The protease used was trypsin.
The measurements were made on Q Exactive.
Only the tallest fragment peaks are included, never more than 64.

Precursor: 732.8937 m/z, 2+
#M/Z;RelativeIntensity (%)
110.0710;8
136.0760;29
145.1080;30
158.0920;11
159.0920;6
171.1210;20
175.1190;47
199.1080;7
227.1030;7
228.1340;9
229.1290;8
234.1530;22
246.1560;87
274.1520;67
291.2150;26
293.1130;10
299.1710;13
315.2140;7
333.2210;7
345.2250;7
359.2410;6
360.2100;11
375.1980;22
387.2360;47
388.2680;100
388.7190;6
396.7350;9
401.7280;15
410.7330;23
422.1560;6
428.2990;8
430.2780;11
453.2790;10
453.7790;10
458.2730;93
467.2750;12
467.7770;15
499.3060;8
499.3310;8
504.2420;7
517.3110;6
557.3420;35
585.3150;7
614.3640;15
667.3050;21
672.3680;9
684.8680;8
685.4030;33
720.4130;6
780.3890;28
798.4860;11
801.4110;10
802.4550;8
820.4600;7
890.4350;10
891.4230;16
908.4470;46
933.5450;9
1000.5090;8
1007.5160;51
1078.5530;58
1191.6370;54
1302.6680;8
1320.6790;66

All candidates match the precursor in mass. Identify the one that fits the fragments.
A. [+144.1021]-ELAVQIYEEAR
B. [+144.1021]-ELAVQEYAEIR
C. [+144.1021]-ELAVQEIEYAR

A, [+144.1021]-ELAVQIYEEAR. Looking at matched b and y ions, we get 16 for A, 11 for B and 12 for C.

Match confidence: 0.99
Explained peaks:
y1 +R	175.1190
y2 +A	246.1560
y3 +E	375.1980
y4 +E	504.2420
y5 +Y	667.3050
y6 +I	780.3890
y7 +Q	908.4470
y8 +V	1007.5160
y9 +A	1078.5530
y10 +L	1191.6370
b1 +[+144.1021]-E	274.1520
b2 +L	387.2360
b3 +A	458.2730
b4 +V	557.3420
b5 +Q	685.4030
b6 +I	798.4860
y1-NH3	158.0920
y2-NH3	229.1290
y7-H2O	890.4350
y7-NH3	891.4230
a2	359.2410
a3	430.2780
VQ internal	228.1340
YE internal	293.1130
AVQ internal	299.1710
YEE internal	422.1560
imm(Y)	136.0760
cleaved tag	145.1080